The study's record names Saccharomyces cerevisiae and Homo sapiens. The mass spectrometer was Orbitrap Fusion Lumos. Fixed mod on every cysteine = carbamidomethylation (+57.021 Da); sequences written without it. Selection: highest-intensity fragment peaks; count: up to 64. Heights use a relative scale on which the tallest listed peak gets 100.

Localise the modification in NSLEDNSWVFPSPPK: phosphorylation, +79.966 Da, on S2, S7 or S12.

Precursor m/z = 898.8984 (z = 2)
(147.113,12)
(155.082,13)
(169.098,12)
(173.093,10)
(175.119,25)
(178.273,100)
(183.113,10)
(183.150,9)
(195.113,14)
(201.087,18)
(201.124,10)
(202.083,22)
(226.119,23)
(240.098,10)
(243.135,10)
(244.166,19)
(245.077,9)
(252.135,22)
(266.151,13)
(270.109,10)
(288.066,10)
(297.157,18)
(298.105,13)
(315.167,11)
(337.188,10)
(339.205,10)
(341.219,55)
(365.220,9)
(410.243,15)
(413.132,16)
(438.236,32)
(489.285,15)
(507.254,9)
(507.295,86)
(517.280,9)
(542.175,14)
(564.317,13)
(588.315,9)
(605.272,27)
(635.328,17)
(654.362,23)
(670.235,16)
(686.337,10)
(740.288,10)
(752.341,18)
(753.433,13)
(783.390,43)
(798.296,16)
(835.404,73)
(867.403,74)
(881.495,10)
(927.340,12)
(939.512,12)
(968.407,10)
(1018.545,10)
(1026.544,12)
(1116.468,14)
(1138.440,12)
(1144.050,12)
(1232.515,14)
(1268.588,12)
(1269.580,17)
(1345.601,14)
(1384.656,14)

The site that agrees with y5 at 605.272 and y6 at 752.341 is S12 and not S7. Agreement with b2 at 202.083, y5 at 605.272 and y6 at 752.341 is found for S12 but not for S2. The modified residue is S12: NSLEDNSWVFPS[Phospho]PPK.

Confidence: confident, 99%
Annotation: y1 +K = 147.113; y2 +P = 244.166; y3 +P = 341.219; y5 +PS[Phospho] = 605.272; y6 +F = 752.341; b2 +NS = 202.083; b3 +L = 315.167; y4-H3PO4 = 410.243; y5-H3PO4 = 507.295; y6-H3PO4 = 654.362; y7-H3PO4 = 753.433; y8-H3PO4 = 939.512; y9-H3PO4 = 1026.544; y12-H3PO4 = 1384.656; b3-H2O = 297.157